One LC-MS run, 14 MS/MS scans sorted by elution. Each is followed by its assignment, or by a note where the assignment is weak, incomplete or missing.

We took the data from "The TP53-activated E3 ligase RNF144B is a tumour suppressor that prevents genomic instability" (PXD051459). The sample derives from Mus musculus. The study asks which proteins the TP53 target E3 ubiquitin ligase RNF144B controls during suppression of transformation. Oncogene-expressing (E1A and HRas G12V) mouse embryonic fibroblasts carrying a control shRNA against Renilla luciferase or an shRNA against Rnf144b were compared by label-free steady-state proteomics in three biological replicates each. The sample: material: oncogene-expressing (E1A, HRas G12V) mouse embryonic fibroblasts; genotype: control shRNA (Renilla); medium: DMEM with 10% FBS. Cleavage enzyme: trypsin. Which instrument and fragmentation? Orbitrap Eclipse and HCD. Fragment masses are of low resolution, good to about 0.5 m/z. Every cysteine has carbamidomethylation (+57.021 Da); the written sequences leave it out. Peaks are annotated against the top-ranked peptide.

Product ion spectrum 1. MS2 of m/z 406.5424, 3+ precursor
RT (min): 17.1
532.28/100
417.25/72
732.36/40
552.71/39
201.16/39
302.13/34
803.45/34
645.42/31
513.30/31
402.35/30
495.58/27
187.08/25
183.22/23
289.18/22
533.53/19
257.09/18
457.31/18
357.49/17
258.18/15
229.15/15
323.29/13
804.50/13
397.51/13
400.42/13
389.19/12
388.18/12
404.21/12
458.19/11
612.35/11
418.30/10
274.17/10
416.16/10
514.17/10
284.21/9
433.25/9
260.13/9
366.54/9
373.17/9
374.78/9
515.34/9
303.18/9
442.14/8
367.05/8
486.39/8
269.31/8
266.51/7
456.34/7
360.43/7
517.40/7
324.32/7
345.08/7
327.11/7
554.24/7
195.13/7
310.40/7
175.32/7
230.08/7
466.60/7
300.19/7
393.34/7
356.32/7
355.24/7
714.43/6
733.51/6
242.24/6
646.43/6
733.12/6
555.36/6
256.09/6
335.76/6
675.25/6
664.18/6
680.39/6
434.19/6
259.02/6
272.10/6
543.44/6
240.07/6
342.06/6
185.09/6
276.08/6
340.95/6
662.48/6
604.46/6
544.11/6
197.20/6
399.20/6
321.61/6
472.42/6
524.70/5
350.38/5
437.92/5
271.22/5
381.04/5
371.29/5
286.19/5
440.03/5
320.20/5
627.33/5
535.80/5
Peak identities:
303.18 y2 +RK
417.25 y3 +N
532.28 y4 +N(deam)
645.42 y5 +I
323.29 y5^2
732.36 y6 +S
367.05 y6^2
803.45 y7 +A
402.35 y7^2
495.58 y9^2 +GE
552.71 y10^2 +D
229.15 b2 +LD
201.16 a2
418.30 y3+i
646.43 y5+i
804.50 y7+i
Matches:
1. LDGEASIN(deam)NRK, probability 90%
2. LDGEASINN(deam)RK, probability 10%
Modifications: deamidation on N8
Chemical formula: C49H84N16O20
Share of listed intensity explained: 39%
Observed mass: 1216.605 Da

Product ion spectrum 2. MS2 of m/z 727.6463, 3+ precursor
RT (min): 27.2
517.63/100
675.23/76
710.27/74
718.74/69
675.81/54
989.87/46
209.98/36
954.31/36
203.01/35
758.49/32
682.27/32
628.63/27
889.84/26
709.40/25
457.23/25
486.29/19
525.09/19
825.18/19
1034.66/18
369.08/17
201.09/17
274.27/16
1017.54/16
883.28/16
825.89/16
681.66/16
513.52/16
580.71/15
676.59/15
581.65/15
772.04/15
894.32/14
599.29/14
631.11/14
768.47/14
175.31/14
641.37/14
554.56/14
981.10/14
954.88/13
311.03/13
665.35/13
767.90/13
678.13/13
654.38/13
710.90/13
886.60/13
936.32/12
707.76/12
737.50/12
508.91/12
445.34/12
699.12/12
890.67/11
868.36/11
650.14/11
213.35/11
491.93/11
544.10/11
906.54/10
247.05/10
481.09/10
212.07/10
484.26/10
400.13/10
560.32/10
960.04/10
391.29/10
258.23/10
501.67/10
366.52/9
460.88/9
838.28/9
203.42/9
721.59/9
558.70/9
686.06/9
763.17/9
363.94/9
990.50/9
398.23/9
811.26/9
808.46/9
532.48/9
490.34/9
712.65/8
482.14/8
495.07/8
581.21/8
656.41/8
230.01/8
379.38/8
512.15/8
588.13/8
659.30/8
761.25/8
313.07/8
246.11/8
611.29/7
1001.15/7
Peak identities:
457.23 y4
682.27 y13^2
710.27 y14^2 +G
767.90 y15^2 +N(deam)
889.84 y17^2 +ED
954.31 y18^2 +E
989.87 y19^2 +A
203.01 b2 +AM
718.74 b14^2
246.11 a3
Matches:
1. AMAEEDN(deam)GSIGEETDSSPGRK, probability 90%
Modifications: deamidation on N7
Chemical formula: C85H137N25O40S
Share of listed intensity explained: 22%
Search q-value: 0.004
Observed mass: 2179.917 Da

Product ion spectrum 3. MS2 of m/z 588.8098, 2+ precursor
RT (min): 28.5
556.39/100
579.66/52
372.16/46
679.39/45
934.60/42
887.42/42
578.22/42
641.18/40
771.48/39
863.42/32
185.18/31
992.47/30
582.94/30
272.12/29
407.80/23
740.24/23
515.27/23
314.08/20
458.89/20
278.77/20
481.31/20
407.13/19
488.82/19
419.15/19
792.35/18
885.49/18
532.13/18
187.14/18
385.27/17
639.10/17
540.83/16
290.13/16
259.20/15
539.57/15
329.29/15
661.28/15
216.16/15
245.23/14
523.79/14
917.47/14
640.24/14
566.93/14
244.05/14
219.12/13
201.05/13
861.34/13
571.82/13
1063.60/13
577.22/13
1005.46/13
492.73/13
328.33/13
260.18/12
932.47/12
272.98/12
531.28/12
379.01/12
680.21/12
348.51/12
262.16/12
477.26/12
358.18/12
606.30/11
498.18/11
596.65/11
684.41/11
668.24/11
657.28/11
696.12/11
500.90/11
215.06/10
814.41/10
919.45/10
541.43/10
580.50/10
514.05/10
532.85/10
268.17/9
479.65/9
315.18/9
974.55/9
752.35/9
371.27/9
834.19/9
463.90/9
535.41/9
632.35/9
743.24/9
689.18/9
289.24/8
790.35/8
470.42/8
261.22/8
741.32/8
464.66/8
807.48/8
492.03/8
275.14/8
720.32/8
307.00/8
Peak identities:
262.16 y2 +N(deam)K
477.26 y4 +SQ
578.22 y5 +T
679.39 y6 +T
792.35 y7 +L
863.42 y8 +A
992.47 y9 +E
1063.60 y10 +A
185.18 b2 +LA
314.08 b3 +E
385.27 b4 +A
498.18 b5 +L
372.16 y3-18
661.28 y6-18
579.66 precursor-18^2
680.21 y6+i
Matches:
1. LAEALTTSQN(deam)K, probability 80%
2. LAEALTTSQ(deam)NK, probability 15%
Observed mass: 1175.605 Da

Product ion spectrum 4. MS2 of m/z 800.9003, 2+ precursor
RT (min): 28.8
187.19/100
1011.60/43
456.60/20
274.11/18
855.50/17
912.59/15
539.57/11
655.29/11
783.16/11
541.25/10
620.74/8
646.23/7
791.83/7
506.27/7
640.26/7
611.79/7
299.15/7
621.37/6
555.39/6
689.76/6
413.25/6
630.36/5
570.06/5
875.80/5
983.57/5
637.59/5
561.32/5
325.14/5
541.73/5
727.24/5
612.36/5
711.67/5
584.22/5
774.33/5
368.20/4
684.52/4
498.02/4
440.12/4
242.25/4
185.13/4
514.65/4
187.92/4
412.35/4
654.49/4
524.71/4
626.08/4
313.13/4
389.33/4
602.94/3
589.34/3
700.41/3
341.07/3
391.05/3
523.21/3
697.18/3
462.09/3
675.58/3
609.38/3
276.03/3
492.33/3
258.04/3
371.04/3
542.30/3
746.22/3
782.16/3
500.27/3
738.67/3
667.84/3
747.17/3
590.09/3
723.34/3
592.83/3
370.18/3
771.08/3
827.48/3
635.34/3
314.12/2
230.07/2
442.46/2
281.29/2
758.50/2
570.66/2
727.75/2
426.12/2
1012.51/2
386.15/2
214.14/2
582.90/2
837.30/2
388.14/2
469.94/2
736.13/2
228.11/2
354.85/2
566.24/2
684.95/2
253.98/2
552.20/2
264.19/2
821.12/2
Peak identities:
187.19 y2 +PA
274.11 y3 +S
214.14 b2 +RG
539.57 b5 +PEV
855.50 b8 +TSQ
912.59 b9 +G
1011.60 b10 +V
1012.51 b10+i
Matches:
1. RGPEVTSQGVQTSSPA, probability 99%
Modifications: none
Chemical formula: C65H109N21O26
Share of listed intensity explained: 36%
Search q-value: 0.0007
Observed mass: 1599.786 Da

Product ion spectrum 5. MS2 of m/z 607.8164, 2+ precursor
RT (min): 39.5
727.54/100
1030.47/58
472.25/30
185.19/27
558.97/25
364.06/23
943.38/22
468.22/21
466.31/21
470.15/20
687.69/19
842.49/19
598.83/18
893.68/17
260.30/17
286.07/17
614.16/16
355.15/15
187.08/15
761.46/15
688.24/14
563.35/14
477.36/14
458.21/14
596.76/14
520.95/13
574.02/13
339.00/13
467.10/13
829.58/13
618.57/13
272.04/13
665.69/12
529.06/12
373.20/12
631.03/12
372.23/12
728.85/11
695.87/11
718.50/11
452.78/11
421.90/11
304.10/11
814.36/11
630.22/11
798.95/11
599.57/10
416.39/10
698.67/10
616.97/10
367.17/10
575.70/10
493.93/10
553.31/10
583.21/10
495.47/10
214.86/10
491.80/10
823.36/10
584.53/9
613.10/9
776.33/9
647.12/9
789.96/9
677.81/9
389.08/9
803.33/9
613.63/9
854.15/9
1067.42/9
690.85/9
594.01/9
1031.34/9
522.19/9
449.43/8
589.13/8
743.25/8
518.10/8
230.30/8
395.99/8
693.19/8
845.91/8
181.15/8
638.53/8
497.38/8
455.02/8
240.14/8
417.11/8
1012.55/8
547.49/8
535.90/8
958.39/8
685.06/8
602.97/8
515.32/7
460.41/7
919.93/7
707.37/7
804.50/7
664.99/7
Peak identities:
260.30 y2 +LK
472.25 y4 +PN(deam)
630.22 y6 +AS
727.54 y7 +P
842.49 y8 +D
421.90 y8^2
943.38 y9 +T
1030.47 y10 +S
185.19 b2 +AL
272.04 b3 +S
373.20 b4 +T
743.25 b8
1012.55 y10-18
355.15 b4-18
470.15 b5-18
460.41 a5
598.83 precursor-18^2
1031.34 y10+i
Matches:
1. ALSTDPASPN(deam)LK, probability 95%
Modifications: deamidation on N10
Chemical formula: C52H87N13O20
Share of listed intensity explained: 31%
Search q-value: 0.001
Observed mass: 1213.618 Da

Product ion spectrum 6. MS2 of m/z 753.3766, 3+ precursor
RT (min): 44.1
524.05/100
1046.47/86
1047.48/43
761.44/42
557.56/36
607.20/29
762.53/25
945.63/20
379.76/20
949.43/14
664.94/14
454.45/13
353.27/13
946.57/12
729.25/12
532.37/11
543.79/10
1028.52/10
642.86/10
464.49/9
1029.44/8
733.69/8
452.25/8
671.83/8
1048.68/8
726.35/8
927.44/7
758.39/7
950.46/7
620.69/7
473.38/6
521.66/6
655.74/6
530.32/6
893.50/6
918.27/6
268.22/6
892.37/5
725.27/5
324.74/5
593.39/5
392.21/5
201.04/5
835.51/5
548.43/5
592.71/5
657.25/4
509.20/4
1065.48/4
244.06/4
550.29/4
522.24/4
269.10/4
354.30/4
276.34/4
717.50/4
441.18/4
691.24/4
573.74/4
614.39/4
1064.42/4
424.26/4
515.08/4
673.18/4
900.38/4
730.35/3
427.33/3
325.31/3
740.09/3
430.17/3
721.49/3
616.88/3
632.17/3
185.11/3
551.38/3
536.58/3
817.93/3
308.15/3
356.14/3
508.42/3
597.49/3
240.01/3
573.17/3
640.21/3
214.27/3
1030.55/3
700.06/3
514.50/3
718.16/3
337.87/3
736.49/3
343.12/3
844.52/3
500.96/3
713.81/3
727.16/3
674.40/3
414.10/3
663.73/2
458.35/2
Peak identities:
691.24 y7
892.37 y10 +GGS
949.43 y11 +G
1046.47 y12 +P
524.05 y12^2
325.31 b3 +RPA
761.44 b7
945.63 b9 +PS
557.56 b11^2 +PA
607.20 b12^2 +V
1028.52 y12-18
762.53 b7+i
946.57 b9+i
950.46 y11+i
1029.44 y12-18+i
1047.48 y12+i
Matches:
1. RPAEPPLPSPAVPGGGSGSNN(deam)GNK, probability 65%
2. RPAEPPLPSPAVPGGGSGSNNGN(deam)K, probability 15%
3. RPAEPPLPSPAVPGGGSGSN(deam)NGNK, probability 15%
Observed mass: 2257.108 Da

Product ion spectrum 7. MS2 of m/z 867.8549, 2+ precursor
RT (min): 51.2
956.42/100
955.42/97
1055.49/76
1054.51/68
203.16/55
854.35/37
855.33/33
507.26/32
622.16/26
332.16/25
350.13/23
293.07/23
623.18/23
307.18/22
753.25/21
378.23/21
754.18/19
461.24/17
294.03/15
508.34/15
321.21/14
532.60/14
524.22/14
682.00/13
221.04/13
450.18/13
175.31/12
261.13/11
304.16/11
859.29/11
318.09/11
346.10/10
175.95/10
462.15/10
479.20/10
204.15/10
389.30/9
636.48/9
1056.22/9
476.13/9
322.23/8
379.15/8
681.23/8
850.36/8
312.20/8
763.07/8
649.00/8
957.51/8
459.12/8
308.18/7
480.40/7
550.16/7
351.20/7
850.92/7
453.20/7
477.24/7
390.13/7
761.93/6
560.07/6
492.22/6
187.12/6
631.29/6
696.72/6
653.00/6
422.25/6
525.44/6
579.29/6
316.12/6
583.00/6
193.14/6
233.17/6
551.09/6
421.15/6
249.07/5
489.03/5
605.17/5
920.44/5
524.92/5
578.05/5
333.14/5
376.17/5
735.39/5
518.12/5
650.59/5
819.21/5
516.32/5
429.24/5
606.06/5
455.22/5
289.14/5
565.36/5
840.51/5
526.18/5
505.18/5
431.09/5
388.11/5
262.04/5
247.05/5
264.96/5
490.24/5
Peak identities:
307.18 y2 +CK
378.23 y3 +A
507.26 y4 +E
622.16 y5 +D
753.25 y6 +M
854.35 y7 +T
955.42 y8 +T
1054.51 y9 +V
203.16 b2 +AM
332.16 b3 +E
389.30 b4 +G
681.23 b6 +YE
289.14 y2-18
735.39 y6-18
304.16 a3
524.22 a5
Matches:
1. AMEGYEVTTMDEACK, probability 99%
Modifications: only the fixed ones
Chemical formula: C70H111N17O28S3
Share of listed intensity explained: 34%
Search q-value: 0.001
Observed mass: 1733.695 Da

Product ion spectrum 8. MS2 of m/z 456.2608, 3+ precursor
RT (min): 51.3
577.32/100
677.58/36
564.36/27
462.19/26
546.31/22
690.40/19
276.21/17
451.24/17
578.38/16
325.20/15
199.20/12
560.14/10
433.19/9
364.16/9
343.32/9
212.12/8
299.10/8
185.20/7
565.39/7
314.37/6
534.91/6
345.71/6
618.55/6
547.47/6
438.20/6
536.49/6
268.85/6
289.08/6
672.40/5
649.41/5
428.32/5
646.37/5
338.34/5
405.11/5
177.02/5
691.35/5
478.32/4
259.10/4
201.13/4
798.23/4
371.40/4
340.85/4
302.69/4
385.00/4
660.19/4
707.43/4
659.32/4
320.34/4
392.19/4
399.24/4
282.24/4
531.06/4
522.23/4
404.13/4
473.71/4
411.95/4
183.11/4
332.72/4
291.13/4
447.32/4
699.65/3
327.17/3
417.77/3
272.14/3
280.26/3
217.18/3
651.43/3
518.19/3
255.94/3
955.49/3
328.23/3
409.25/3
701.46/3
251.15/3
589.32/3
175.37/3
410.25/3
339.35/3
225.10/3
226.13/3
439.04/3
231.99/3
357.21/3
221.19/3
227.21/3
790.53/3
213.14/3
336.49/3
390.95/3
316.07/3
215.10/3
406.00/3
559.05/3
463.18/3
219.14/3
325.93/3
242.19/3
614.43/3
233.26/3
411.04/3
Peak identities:
276.21 y2 +TR
462.19 y4 +GE
577.32 y5 +N(deam)
690.40 y6 +L
364.16 b3 +ILH
451.24 b4 +S
564.36 b5 +I
677.58 b6 +L
790.53 b7 +L
433.19 b4-18
199.20 a2
546.31 b10^2 or b5-18
463.18 y4+i
565.39 b5+i
578.38 y5+i
691.35 y6+i
Matches:
1. ILHSILLN(deam)GETR, probability 98%
Modifications: deamidation on N8
Chemical formula: C60H103N17O19
Share of listed intensity explained: 48%
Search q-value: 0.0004
Observed mass: 1365.761 Da

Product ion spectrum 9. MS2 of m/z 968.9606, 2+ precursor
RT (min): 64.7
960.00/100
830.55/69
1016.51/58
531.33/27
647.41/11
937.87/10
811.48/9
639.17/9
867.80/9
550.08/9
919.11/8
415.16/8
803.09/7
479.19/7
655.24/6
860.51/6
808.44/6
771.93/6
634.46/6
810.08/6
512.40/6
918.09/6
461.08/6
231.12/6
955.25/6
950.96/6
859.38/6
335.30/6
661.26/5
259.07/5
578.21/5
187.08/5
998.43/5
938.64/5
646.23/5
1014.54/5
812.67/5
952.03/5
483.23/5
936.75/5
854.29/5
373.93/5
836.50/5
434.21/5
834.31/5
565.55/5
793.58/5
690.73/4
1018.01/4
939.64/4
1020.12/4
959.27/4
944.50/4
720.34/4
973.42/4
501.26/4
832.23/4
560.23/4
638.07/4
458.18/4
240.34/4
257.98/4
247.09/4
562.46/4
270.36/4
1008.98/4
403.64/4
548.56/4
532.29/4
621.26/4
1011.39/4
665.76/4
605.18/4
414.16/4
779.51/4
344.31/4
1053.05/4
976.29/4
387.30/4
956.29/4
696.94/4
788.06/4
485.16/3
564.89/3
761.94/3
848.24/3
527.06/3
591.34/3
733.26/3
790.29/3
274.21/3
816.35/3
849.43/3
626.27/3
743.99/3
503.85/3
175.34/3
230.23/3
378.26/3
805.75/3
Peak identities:
274.21 y2 +VR
531.33 y5 +SAV
830.55 y8 +PSN(deam)
1016.51 y10 +GE
259.07 b2 +EE
479.19 b4 +YG
578.21 b5 +V
808.44 b7 +TE
461.08 b4-18
560.23 b5-18
661.26 b6-18
790.29 b7-18
231.12 a2
960.00 precursor-18^2
532.29 y5+i
Matches:
1. EEYGVTELGEPSN(deam)SAVVR, probability 98%
Modifications: deamidation on N13
Chemical formula: C82H129N21O33
Share of listed intensity explained: 43%
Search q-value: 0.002
Observed mass: 1935.907 Da

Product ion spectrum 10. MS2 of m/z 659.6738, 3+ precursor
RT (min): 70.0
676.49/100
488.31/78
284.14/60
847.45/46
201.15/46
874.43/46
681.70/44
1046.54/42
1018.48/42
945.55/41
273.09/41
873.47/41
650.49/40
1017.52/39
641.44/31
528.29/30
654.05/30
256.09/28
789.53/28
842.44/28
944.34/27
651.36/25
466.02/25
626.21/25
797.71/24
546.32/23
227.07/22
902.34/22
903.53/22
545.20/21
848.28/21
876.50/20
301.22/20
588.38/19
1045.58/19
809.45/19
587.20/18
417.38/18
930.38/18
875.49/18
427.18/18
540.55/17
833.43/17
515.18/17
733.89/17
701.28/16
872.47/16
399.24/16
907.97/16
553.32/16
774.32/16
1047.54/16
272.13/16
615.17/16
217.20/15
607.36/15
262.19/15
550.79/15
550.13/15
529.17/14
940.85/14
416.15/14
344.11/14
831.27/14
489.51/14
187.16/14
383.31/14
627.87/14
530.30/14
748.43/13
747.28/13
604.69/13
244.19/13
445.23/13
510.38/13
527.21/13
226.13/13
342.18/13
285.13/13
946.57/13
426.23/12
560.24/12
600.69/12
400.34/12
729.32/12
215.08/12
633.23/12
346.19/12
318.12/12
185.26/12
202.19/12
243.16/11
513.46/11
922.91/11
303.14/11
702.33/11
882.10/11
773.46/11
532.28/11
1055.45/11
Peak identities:
303.14 y2 +QR
416.15 y3 +I
553.32 y4 +H
809.45 y6 +QQ
627.87 y10^2
676.49 y11^2 +P
733.89 y12^2 +D
847.45 y14^2 +VQ
284.14 b2 +PW
383.31 b3 +V
626.21 b5 +QD
1055.45 b9
528.29 b9^2
833.43 b7-18
Matches:
1. PWVQDPQGFLQQHIQR, probability 99%
Modifications: none
Chemical formula: C90H133N27O24
Share of listed intensity explained: 19%
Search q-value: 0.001
Observed mass: 1976.000 Da

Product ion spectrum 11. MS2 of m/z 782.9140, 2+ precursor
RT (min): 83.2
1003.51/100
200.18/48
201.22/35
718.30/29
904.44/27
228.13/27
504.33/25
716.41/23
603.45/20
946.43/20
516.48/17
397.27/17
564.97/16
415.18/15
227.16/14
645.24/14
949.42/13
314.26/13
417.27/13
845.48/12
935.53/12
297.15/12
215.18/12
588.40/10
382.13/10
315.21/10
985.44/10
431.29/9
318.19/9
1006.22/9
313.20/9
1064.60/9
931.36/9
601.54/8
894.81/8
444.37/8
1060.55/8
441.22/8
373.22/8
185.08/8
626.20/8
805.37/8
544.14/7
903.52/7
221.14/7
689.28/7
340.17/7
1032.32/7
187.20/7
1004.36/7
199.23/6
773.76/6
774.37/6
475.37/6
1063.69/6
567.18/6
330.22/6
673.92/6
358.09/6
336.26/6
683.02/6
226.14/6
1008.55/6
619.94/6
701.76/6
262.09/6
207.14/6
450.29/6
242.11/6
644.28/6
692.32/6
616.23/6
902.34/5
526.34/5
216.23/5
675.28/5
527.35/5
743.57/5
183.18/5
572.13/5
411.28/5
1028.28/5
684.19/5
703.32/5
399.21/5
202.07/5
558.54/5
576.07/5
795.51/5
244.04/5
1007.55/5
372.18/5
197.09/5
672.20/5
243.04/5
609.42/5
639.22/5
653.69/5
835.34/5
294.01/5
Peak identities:
417.27 y3 +LER
516.48 y4 +V
645.24 y5 +E
716.41 y6 +A
845.48 y7 +E
946.43 y8 +T
1003.51 y9 +G
314.26 b3 +SIL
415.18 b4 +T
399.21 y3-18
985.44 y9-18
183.18 b2-18
397.27 b4-18
601.54 b6-18
1004.36 y9+i
Matches:
1. SILTFGTEAEVLER, probability 99%
Modifications: none
Chemical formula: C69H113N17O24
Share of listed intensity explained: 27%
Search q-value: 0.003
Observed mass: 1563.813 Da

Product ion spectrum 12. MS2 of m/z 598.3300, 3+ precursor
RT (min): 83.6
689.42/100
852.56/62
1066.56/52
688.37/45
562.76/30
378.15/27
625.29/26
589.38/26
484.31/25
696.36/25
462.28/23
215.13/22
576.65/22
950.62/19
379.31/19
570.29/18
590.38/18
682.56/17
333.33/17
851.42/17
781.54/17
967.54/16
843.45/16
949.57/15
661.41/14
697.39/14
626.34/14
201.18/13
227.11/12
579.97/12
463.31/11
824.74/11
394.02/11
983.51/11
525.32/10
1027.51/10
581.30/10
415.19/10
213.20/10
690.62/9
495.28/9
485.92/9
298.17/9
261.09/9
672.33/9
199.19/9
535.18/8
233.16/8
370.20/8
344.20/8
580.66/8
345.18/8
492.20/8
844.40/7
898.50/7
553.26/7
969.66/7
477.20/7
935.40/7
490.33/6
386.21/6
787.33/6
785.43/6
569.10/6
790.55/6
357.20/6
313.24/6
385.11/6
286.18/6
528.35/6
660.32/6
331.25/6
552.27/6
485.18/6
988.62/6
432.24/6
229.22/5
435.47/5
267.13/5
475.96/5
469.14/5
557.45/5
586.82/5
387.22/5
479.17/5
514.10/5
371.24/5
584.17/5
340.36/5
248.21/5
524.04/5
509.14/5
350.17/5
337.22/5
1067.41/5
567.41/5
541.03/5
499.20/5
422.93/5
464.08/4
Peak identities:
333.33 y3 +GTR
462.28 y4 +E
625.29 y5 +Y
696.36 y6 +A
843.45 y7 +F
552.27 y9^2 +PY
227.11 b2 +IL
689.42 b6
394.02 b7^2 +P
949.57 b8 +Y
199.19 a2
697.39 y6+i
844.40 y7+i
Matches:
1. ILVHILPYFAYEGTR via the M+1 peak, probability 99%
Modifications: none
Chemical formula: C87H130N20O21
Share of listed intensity explained: 23%
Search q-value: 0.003
Observed mass: 1791.968 Da (M+1 peak)

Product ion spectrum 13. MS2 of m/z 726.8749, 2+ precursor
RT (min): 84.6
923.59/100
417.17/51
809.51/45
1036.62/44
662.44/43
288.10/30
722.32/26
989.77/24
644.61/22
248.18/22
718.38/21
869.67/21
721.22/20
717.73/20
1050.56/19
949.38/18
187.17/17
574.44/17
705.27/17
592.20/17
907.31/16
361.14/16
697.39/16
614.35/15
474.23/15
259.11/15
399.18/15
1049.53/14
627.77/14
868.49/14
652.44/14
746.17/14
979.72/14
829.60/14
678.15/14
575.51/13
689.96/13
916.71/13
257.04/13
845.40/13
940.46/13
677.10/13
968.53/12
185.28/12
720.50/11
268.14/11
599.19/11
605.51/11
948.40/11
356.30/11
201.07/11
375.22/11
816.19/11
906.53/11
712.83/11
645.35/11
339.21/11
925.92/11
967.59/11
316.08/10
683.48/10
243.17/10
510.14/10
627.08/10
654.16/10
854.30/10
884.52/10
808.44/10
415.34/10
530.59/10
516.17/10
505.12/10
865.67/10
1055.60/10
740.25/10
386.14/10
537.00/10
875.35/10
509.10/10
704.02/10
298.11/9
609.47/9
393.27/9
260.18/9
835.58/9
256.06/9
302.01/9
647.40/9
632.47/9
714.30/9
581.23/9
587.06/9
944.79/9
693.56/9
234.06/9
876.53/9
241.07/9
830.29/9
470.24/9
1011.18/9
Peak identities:
248.18 y2 +TK
605.51 y5 +MLI
662.44 y6 +G
809.51 y7 +F
923.59 y8 +N
1036.62 y9 +I
288.10 b3 +TGE
417.17 b4 +E
645.35 y6-17
906.53 y8-17
399.18 b4-18
Matches:
1. TGEEINFGMLITK, probability 99%
Modifications: none
Chemical formula: C64H105N15O21S
Share of listed intensity explained: 26%
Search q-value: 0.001
Observed mass: 1451.735 Da

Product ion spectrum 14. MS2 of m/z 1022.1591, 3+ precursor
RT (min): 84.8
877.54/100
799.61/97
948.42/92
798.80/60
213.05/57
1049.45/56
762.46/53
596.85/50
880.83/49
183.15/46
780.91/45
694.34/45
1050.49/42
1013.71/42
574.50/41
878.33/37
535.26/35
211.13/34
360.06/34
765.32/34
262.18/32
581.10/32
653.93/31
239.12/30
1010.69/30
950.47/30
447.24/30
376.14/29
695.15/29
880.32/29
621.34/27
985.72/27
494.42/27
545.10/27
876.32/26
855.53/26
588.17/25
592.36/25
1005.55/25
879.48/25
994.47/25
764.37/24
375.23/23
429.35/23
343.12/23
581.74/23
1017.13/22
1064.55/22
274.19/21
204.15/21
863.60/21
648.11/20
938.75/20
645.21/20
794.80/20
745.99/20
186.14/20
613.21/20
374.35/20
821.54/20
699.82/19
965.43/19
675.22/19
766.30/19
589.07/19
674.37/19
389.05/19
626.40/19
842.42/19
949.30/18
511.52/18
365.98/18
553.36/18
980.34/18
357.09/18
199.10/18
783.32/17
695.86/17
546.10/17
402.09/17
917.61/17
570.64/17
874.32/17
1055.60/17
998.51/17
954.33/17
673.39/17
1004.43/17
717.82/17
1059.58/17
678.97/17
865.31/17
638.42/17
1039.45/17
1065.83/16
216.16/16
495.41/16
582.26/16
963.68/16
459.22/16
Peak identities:
262.18 y2 +DK
375.23 y3 +I
535.26 y4 +C
762.46 y6 +NI
877.54 y7 +N(deam)
948.42 y8 +A
1049.45 y9 +T
798.80 y14^2
880.83 y15^2 +Y
985.72 y17^2 +PL
239.12 b2 +TH
694.34 b6
765.32 b7 +A
596.85 b11^2
783.32 b14^2 +LYP
211.13 a2
766.30 b7+i
949.30 y8+i
1050.49 y9+i
Matches:
1. THTLQLANTDPLYPDFSTTAN(deam)NICIDK, probability 90%
2. THTLQLANTDPLYPDFSTTANN(deam)ICIDK, probability 5%
Modifications: deamidation on N21
Chemical formula: C133H206N34O47S
Share of listed intensity explained: 30%
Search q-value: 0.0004
Observed mass: 3063.455 Da